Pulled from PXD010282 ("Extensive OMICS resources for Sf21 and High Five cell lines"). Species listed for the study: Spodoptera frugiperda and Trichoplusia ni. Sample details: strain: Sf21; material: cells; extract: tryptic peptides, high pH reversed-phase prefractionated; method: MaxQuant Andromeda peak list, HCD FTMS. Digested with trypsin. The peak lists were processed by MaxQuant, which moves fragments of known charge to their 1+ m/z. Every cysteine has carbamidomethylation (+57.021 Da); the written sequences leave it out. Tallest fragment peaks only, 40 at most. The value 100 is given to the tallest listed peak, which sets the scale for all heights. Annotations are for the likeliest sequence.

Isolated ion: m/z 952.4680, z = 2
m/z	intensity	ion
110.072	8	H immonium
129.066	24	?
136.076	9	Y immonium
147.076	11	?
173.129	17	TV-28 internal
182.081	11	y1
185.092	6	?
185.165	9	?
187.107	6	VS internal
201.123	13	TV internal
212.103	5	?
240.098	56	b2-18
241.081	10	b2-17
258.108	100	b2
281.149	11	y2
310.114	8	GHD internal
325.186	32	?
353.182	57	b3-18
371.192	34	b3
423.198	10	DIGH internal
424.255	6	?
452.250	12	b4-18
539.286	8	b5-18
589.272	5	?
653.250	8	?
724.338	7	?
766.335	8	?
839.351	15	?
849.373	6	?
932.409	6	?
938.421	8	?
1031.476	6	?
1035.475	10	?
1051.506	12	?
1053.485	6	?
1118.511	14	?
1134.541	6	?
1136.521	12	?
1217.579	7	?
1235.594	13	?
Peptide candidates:
  EQIVSVDDIGHDLTTVY, strong
PTMs: none; Formula: C83H130N20O31; Matched intensity: 60%; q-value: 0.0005; Precursor neutral mass: 1902.921 Da; Order not fixed by the main ion series: E1-Q2, V4-T15